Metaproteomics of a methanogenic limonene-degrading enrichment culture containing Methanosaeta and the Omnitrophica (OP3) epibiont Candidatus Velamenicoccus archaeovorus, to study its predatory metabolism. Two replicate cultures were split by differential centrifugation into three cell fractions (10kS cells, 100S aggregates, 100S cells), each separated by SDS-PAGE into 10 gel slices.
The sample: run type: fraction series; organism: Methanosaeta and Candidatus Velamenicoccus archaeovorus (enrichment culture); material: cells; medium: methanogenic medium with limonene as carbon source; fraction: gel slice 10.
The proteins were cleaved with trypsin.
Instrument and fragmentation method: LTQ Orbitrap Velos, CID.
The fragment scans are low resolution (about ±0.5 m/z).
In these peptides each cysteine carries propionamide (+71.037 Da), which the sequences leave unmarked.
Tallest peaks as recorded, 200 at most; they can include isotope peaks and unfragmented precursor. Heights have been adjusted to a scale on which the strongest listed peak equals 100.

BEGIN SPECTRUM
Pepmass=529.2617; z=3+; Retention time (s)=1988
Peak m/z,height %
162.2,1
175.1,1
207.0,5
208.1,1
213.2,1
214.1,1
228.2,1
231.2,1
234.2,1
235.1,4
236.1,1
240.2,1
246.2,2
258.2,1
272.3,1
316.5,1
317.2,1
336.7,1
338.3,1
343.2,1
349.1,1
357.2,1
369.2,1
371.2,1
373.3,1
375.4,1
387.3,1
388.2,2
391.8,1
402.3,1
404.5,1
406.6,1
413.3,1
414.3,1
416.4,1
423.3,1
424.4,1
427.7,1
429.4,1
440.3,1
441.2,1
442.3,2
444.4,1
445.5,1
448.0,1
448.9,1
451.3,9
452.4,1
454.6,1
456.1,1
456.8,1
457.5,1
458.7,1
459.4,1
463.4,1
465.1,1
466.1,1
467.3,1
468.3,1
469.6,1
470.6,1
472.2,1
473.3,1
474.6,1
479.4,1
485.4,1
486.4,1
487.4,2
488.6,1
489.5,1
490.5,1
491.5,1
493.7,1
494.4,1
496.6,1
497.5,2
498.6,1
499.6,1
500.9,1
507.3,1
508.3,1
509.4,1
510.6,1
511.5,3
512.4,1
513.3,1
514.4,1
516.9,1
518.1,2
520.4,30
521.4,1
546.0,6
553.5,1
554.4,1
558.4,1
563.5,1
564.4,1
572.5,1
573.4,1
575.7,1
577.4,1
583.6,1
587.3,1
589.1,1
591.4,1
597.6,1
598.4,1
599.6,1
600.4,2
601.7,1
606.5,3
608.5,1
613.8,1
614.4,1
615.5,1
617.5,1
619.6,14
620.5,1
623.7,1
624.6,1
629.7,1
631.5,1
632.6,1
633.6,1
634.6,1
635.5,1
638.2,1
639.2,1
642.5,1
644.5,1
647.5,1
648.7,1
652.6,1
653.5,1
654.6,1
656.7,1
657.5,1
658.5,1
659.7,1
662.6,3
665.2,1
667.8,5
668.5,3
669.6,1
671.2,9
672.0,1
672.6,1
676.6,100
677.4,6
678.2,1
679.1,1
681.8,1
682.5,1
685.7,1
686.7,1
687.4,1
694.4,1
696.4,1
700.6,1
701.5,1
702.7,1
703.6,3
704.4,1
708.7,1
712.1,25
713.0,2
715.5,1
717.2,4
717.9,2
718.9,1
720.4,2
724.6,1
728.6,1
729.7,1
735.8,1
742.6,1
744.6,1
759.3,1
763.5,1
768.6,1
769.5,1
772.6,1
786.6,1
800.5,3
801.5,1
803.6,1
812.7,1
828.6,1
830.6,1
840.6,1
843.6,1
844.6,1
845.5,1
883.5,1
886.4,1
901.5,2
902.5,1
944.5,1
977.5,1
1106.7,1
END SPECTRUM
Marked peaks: 246.2 is y2 | 546.0 is y9++ | 619.6 is y10++ | 676.6 is y11++ | 451.3 is y11+++ | 712.1 is y12++ | 235.1 is b2 | 606.5 is b10++ | 671.2 is b11++ | 207.0 is a2
Hits: {"YANFCLGQKDEVK": "confident"}
Modified residues: only the fixed ones | Calculated monoisotopic mass: 1584.7606 Da | Error: +1.7 ppm | Backbone bonds with an ion: 6 of 12 | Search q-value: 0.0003 | Measured neutral mass: 1584.763 Da | Order not shown by the fragments: C5-D10, V12-K13